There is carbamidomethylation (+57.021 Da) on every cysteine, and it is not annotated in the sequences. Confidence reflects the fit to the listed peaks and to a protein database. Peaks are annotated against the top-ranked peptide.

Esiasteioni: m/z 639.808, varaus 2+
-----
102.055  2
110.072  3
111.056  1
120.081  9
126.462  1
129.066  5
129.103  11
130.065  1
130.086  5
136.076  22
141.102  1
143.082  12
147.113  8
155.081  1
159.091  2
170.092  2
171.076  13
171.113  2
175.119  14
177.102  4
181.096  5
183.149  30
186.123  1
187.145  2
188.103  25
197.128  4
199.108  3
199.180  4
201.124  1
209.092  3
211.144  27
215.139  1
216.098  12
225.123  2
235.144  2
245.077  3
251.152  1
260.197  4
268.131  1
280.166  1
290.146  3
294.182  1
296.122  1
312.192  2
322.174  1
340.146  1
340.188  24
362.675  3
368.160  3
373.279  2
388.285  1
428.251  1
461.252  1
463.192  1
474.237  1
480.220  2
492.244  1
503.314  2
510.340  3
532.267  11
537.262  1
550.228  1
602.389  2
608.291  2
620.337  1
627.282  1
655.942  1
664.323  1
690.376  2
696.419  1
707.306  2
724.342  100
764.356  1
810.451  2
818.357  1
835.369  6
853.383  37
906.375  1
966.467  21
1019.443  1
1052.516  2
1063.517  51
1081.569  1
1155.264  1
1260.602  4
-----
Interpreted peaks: immonium E 102.06, immonium F 120.08, immonium W 159.09, int(TP-CO) 171.11, y1 175.12, int(TP-H2O) 181.10, int(PL-CO) 183.15, a2 188.10, int(TP) 199.11, int(PL) 211.14, b2 216.10, y2 290.15, int(TPL-H2O) 294.18, b3-NH3 296.12, int(TPL) 312.19, int(PLE-H2O) 322.17, int(PLE) 340.19, y5(2+) 362.68, y3-NH3 463.19, y3 480.22, y8(2+) 532.27, b5-H2O 537.26, int(PFW[Trp->Kynurenin]D) 550.23, y4 627.28, y5 724.34, y6-H2O 835.37, y6 853.38, y7 966.47, y8 1063.52
Best candidate: NTPLEPFW[Trp->Kynurenin]DR [0.90]
Monoisotopic mass: 1277.6041 Da | Matched intensity: 71% | Backbone bonds with an ion: 8 of 9 | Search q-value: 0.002 | Taxon: Sordaria macrospora | Order taken from the database: N1-T2

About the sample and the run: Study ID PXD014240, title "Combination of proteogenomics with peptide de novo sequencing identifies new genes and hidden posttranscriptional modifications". Source species: Sordaria macrospora. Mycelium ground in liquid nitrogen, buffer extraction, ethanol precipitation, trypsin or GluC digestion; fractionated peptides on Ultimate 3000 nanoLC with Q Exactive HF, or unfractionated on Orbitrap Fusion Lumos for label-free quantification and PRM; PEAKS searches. Sample conditions: strain: R19027 (wild type); genotype: wild type; genome: PRJNA391581; material: mycelium; time: 7 days; medium: BMM liquid medium; method: trypsin digestion, pH 8. Proteins were cut into peptides with trypsin.